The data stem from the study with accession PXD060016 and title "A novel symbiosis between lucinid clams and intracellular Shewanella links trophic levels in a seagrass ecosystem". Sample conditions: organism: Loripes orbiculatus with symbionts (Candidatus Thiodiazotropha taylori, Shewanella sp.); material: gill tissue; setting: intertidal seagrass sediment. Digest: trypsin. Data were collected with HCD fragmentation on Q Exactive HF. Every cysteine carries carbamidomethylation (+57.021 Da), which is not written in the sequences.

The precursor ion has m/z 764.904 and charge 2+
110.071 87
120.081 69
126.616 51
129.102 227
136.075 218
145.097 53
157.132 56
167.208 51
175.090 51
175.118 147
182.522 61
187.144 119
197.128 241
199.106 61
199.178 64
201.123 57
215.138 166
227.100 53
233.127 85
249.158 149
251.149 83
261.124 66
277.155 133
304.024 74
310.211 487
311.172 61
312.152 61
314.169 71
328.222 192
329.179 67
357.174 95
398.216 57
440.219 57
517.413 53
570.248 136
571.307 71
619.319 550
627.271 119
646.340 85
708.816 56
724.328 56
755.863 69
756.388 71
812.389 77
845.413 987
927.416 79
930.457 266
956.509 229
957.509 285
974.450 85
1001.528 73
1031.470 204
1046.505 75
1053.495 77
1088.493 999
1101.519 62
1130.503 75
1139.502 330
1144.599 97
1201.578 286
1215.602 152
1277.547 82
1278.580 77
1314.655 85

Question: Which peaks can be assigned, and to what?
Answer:
- Y immonium, 136.075
- y1, 175.118
- a2, 187.144
- b2-18, 197.128
- int(EP-28), 199.106
- b2, 215.138
- int(EP), 227.100
- int(PY-28), 233.127
- int(PY), 261.124
- b3-18, 310.211
- b3, 328.222
- int(IGGE), 357.174
- y5, 619.319
- parent-17^2, 756.388
- y7, 845.413
- y8, 974.450
- y9, 1031.470
- y10, 1088.493
- y11, 1201.578
- y12, 1314.655

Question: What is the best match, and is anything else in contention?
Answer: ITLIGGEPEPPYSR, probability 99%

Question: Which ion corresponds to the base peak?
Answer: You are looking at y10 at m/z 1088.493, which corresponds to the last 10 residues (GGEPEPPYSR), charge 1+.

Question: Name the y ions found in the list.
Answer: y1, y5, y7, y8, y9, y10, y11 and y12.

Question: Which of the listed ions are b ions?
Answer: b2 and b3.